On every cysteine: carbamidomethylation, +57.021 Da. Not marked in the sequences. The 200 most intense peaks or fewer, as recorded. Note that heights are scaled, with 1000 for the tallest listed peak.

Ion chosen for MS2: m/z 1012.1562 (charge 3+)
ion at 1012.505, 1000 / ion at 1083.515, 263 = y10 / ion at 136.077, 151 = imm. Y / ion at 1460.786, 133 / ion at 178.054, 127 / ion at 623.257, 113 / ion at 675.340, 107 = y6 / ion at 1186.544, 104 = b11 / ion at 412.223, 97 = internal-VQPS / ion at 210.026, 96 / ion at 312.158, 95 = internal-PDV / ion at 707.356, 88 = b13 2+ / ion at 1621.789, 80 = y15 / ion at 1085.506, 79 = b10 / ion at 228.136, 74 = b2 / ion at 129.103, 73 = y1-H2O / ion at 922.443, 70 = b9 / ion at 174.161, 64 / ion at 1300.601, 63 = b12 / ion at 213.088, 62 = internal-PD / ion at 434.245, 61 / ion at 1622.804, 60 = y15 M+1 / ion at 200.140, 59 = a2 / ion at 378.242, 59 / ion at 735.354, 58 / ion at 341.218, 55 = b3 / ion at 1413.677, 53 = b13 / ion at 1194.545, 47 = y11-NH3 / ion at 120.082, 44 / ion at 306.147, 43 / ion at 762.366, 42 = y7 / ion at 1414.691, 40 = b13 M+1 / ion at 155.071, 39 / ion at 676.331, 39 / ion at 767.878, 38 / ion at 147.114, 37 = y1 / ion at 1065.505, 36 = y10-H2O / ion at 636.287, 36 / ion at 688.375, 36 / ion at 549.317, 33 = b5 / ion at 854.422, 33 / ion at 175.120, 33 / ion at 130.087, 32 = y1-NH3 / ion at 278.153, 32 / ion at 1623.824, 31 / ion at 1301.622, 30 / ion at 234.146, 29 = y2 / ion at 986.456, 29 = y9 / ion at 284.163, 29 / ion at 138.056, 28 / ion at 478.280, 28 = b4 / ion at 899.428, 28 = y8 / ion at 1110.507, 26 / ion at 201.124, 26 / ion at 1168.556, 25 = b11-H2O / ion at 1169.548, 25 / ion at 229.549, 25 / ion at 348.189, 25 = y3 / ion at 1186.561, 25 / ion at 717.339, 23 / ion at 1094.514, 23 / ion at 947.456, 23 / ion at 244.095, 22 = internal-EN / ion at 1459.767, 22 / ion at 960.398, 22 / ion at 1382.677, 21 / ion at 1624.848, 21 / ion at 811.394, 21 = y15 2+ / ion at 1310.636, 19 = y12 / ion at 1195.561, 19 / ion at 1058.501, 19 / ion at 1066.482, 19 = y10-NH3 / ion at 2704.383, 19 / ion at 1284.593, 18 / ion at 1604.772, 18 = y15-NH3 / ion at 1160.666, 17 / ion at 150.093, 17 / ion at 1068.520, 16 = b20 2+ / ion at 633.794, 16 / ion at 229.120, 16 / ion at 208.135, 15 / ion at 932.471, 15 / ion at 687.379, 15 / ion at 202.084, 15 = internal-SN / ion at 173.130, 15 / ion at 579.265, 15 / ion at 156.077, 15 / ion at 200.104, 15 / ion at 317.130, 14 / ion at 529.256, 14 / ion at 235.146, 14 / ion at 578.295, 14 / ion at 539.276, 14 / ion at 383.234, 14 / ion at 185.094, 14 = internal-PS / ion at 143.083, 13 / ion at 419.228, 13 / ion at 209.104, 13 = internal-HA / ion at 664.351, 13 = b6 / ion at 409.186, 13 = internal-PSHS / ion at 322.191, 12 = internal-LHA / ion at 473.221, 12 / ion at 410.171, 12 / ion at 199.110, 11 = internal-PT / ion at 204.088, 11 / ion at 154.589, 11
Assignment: NLLHADSNGYTNLPDVVQPSHSPTENSK
Estimated probability: 99%
Other contenders: none
Precursor mass error: +1.3 ppm
Bond coverage: 19 of 27
Protein: Misshapen-like kinase 1 (MINK1, Q8N4C8)
Position in protein: 897-924

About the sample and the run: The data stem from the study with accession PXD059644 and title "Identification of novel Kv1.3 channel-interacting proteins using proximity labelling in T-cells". organism=Homo sapiens. Recorded for this sample: strain: Jurkat clone E6-1; material: cells; medium: RPMI-1640 with 10% FBS. Proteolytic enzyme: trypsin. Acquired on Q Exactive. Peaks come from MaxQuant's processed lists, in which most multiply charged fragments are given as 1+.